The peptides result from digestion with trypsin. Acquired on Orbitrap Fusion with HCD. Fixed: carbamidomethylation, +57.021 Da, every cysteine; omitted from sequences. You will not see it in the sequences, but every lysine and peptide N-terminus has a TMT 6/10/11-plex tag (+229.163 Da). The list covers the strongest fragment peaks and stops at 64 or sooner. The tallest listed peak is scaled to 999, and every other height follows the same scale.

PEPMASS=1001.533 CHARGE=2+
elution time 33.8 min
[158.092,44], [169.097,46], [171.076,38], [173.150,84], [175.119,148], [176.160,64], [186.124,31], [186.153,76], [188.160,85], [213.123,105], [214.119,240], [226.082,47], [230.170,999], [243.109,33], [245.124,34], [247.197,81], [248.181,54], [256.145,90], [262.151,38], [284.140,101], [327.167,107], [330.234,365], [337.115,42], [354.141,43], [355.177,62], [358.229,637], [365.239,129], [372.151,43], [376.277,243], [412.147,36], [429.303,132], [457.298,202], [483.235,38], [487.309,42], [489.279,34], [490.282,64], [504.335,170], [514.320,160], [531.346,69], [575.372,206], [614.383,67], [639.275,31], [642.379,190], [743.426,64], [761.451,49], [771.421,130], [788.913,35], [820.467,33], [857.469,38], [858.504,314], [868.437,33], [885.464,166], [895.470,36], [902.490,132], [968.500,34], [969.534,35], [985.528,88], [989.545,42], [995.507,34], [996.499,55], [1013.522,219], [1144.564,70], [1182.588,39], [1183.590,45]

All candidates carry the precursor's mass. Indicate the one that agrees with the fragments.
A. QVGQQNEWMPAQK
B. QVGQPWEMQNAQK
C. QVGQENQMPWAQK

Option C, QVGQENQMPWAQK. The number of matched b and y ions is 9 for A, 7 for B and 14 for C.

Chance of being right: 0.99
Identified fragments: y1+ (376.277), y2+ (504.335), y3+ (575.372), y4+ (761.451), y5+ (858.504), y6+ (989.545), b1+ (358.229), b2+ (457.298), b3+ (514.320), b4+ (642.379), b5+ (771.421), b6+ (885.464), b7+ (1013.522), b8+ (1144.564), y2-NH3+ (487.309), b6-NH3+ (868.437), b7-H2O+ (995.507), b7-NH3+ (996.499), a1+ (330.234), a2+ (429.303), a4+ (614.383), a5+ (743.426), a6+ (857.469), a7+ (985.528), int NQ (243.109), int PW-CO (256.145), int PW (284.140), int QEN-H2O (354.141), int PWA (355.177), int QEN (372.151), int PWAQ (483.235), tag ion (230.170)